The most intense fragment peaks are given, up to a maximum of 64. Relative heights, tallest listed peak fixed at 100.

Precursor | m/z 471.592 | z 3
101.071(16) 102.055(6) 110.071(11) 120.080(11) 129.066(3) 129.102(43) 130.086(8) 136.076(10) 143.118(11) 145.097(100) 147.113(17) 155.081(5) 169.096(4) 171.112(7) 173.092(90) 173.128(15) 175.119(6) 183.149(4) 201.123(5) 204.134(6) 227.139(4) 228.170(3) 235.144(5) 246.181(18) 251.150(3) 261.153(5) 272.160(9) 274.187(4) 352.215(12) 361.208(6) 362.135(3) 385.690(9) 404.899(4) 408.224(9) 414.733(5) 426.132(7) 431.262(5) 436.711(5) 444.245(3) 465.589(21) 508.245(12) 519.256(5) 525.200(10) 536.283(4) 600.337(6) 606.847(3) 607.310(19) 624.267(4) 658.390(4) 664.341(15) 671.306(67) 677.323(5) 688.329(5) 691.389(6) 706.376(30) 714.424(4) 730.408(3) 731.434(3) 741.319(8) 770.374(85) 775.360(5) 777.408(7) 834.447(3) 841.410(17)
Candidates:
1. EAHKIGLGAQFGGK (prob. 99%)
Modified residues: none
Formula: C63H101N19O18
Calculated mass: 1411.7572 Da
Backbone bonds with an ion: 8 of 13
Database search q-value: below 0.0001
Measured neutral mass: 1411.754 Da
Residues whose order the peaks leave open: E1-A2, H3-I5, G6-L7, G8-A9
Ion assignments: Imm-Q = 101.071 | a1 = 102.055 | Imm-H = 110.071 | Imm-F = 120.080 | y1-H2O = 129.102 | y1-NH3 = 130.086 | y1 = 147.113 | a2 = 173.092 | y2 = 204.134 | y3 = 261.153 | y12^3 = 404.899 | y4 = 408.224 | parent-H2O^3 = 465.589 | y5-NH3 = 519.256 | y5 = 536.283 | y12^2 = 606.847 | y7 = 664.341 | y9 = 834.447
Probable co-eluting peptide: TAVYM(ox)DVK, 2+, precursor 471.73. Ions: y2 = 246.181 | b3 = 272.160 | y3 = 361.208 | y4 = 508.245 | y5 = 671.306 | y6 = 770.374 | y7 = 841.410

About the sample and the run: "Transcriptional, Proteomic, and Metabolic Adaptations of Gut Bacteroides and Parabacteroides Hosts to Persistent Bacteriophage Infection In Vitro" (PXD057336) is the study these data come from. The enzyme used for digestion was trypsin. MS instrument: Orbitrap Exploris 480 | fragmentation: HCD.